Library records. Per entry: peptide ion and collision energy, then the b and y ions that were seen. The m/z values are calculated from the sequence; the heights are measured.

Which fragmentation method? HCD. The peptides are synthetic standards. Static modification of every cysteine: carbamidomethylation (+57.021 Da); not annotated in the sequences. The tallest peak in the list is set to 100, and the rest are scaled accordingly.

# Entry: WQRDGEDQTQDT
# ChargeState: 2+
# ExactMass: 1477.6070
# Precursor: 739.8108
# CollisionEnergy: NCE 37
M/Z, I(rel) (%), Annotation
887.364, 100, b7
1015.423, 33, b8
772.337, 25, b6
120.066, 17, y1
586.273, 17, b4
1116.470, 12, b9
235.092, 10, y2
444.186, 8, b7++
471.246, 7, b3
1164.476, 7, y10
315.145, 5, b2
1244.529, 4, b10
643.295, 4, b5
508.215, 3, b8++
558.739, 3, b9++
363.151, 3, y3
464.199, 2, y4
386.672, 2, b6++

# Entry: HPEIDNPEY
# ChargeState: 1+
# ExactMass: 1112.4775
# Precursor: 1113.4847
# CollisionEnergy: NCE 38
M/Z, I(rel) (%), Annotation
235.119, 100, b2
408.177, 25, y3
364.162, 20, b3
592.273, 6, b5
932.411, 6, b8
477.246, 5, b4
311.124, 3, y2
706.315, 3, b6

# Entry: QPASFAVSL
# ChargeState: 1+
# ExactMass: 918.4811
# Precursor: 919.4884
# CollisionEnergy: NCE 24
M/Z, I(rel) (%), Annotation
701.362, 100, b7
602.293, 36, b6
788.394, 28, b8
531.256, 13, b5
384.188, 6, b4
297.156, 6, b3
791.430, 5, y8
623.340, 4, y6
536.308, 3, y5
226.119, 3, b2
694.377, 2, y7
389.239, 2, y4
219.134, 1, y2

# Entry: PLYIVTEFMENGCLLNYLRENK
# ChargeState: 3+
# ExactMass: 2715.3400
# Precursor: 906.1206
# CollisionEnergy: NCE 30
M/Z, I(rel) (%), Annotation
374.207, 100, b3
211.144, 86, b2
1115.535, 52, y18++
1066.001, 50, y17++
1253.609, 40, y20++
487.292, 34, b4
1172.077, 28, y19++
936.490, 26, y7
950.956, 25, y15++
1049.574, 17, y8
586.360, 16, b5
877.422, 14, y14++
1015.477, 14, y16++
546.299, 13, y4
822.447, 12, y6
1379.710, 11, y11
659.383, 11, y5
1493.753, 10, y12
1162.658, 9, y9
261.156, 8, y2
811.901, 7, y13++
1310.151, 7, y21++
747.380, 7, y12++
816.450, 7, b7
1622.796, 7, y13
147.113, 6, y1
1164.082, 5, b19++
963.519, 5, b8
687.408, 4, b6
1753.836, 4, y14
1322.688, 4, y10
390.198, 3, y3

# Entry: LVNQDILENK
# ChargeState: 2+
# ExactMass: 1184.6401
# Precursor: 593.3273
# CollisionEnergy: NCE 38
M/Z, I(rel) (%), Annotation
261.156, 100, y2
503.282, 94, y4
390.198, 58, y3
213.160, 55, b2
973.495, 47, y8
616.366, 42, y5
731.393, 41, y6
147.113, 34, y1
327.203, 11, b3
859.452, 10, y7
570.288, 9, b5
1072.563, 8, y9
683.372, 3, b6
455.261, 2, b4

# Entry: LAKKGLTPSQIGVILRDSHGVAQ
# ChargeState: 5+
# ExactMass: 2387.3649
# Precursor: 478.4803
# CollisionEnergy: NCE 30
M/Z, I(rel) (%), Annotation
512.811, 100, b10++
626.344, 65, y12++
448.782, 47, b9++
147.076, 38, y1
712.472, 30, b7
185.128, 24, b2
548.299, 23, y10++
218.114, 23, y2
691.404, 17, b20+++
597.833, 15, y11++
356.739, 13, b7++
682.886, 13, y13++
569.353, 7, b11++
405.266, 7, b8++
611.424, 6, b6
672.397, 6, b19+++
299.524, 4, b9+++
896.556, 4, b9
491.757, 4, y9++
647.398, 4, b13++
1024.615, 3, b10
374.203, 3, y4
626.711, 3, b18+++
313.223, 3, b3
724.427, 2, b21+++
441.318, 2, b4
597.700, 2, b17+++
317.182, 1, y3
342.210, 1, b10+++
982.506, 1, y9

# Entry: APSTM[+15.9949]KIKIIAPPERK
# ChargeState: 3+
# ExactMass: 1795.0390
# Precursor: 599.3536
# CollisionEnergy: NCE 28
M/Z, I(rel) (%), Annotation
626.362, 100, y5
697.399, 51, y6
550.331, 48, b10++
585.849, 44, b11++
313.685, 41, y5++
814.482, 27, y14++
493.789, 26, b9++
810.483, 26, y7
529.309, 22, y4
169.097, 14, b2
437.247, 9, b8++
349.203, 9, y6++
923.567, 8, y8
147.113, 7, y1
462.287, 6, y8++
405.745, 6, y7++
745.391, 6, b7
770.966, 5, y13++
863.008, 5, y15++
873.486, 4, b8
1170.692, 4, b11
256.129, 4, b3
986.570, 4, b9
303.214, 4, y2
1099.654, 3, b10
526.335, 3, y9++
634.376, 3, b12++
632.307, 2, b6
720.442, 2, y12++
357.177, 2, b4
504.212, 1, b5
646.924, 1, y11++
1164.746, 1, y10

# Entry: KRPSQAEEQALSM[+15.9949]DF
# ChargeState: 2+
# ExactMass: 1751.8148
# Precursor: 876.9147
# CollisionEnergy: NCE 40
M/Z, I(rel) (%), Annotation
926.469, 100, b8
285.203, 86, b2
797.426, 78, b7
1125.565, 65, b10
527.767, 52, b9++
281.113, 51, y2
1054.528, 49, b9
166.086, 41, y1
463.738, 40, b8++
428.149, 38, y3
563.286, 38, b10++
668.384, 35, b6
597.347, 33, b5
1238.649, 21, b11
399.217, 18, b7++
515.181, 13, y4
469.288, 11, b4
619.828, 5, b11++
1325.681, 4, b12
663.344, 4, b12++

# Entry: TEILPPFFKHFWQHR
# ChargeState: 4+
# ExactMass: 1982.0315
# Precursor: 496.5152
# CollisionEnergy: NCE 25
M/Z, I(rel) (%), Annotation
509.598, 100, y11+++
763.894, 47, y11++
231.098, 28, b2
715.367, 26, y10++
547.293, 11, y12+++
477.247, 6, y10+++
584.988, 5, y13+++
344.182, 5, b3
666.841, 4, y9++
457.266, 3, b4
593.307, 3, y8++
820.436, 3, y12++
455.725, 2, y6++
175.119, 2, y1
440.236, 2, y3
554.318, 2, b5
387.196, 1, y5++
626.316, 1, y4
910.443, 1, y6
773.384, 1, y5
519.773, 1, y7++

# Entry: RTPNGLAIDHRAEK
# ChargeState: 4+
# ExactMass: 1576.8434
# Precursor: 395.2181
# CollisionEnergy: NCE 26
M/Z, I(rel) (%), Annotation
470.254, 100, y8++
526.273, 42, b5
320.680, 36, y5++
434.735, 28, y7++
258.156, 18, b2
378.193, 18, y6++
555.307, 11, y10++
755.379, 10, y6
640.353, 10, y5
313.838, 8, y8+++
526.796, 8, y9++
147.113, 6, y1
263.640, 6, b5++
469.252, 5, b4
235.130, 5, b4++
639.357, 3, b6
503.294, 3, y4
347.193, 2, y3
290.159, 2, y7+++
351.533, 2, y9+++
710.394, 2, b7
612.328, 1, y11++
868.464, 1, y7
477.920, 1, b13+++
355.209, 1, b3
440.905, 1, y12+++
276.155, 1, y2
370.540, 1, y10+++
939.501, 1, y8
320.182, 1, b6++

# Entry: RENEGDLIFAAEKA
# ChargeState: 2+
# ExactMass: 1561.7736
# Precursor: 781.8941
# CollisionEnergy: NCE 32
M/Z, I(rel) (%), Annotation
927.453, 100, b8
1345.638, 75, b12
218.150, 68, y2
814.369, 52, b7
701.285, 51, b6
1216.596, 42, b11
1145.559, 41, b10
1074.521, 35, b9
537.764, 32, b9++
464.230, 30, b8++
347.193, 19, y3
418.230, 17, y4
573.283, 17, b10++
489.267, 14, y5
489.269, 14, y9++
636.335, 13, y6
529.237, 11, b4
407.688, 9, b7++
749.419, 5, y7
862.503, 4, y8
608.801, 3, b11++
286.151, 3, b2
1034.552, 2, y10
586.258, 2, b5